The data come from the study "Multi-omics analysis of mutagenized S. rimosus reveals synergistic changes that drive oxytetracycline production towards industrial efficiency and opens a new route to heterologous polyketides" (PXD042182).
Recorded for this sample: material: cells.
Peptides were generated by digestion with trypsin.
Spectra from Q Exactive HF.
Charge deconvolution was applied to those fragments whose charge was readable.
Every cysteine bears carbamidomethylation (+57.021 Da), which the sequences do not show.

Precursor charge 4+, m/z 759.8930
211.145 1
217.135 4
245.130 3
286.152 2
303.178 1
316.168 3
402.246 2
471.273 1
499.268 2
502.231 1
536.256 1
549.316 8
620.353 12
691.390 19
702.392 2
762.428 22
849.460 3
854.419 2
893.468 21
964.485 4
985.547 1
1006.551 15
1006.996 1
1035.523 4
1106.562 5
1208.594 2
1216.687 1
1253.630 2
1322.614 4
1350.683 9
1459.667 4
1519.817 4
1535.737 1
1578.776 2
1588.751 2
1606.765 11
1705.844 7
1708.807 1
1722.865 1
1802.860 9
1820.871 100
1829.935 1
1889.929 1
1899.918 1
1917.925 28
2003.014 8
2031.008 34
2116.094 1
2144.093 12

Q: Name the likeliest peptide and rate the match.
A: ITFHGTGGHGSRPETAVDPILMAAAFVQR - high

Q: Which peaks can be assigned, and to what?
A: [(211.145, "internal PI"), (217.135, "internal LM-CO"), (245.130, "internal LM"), (286.152, "y2-NH3"), (303.178, "y2"), (316.168, "internal LMA"), (402.246, "y3"), (471.273, "a4"), (499.268, "b4"), (549.316, "y4"), (620.353, "y5"), (691.390, "y6"), (762.428, "y7"), (893.468, "y8"), (1006.551, "y9"), (1006.996, "b20-H2O++"), (1208.594, "b12"), (1216.687, "y11"), (1535.737, "b15"), (1578.776, "a16"), (1588.751, "b16-H2O"), (1606.765, "b16"), (1705.844, "b17"), (1802.860, "b18-H2O"), (1820.871, "b18"), (1889.929, "a19"), (1899.918, "b19-H2O"), (1917.925, "b19"), (2003.014, "a20"), (2031.008, "b20"), (2116.094, "a21"), (2144.093, "b21")]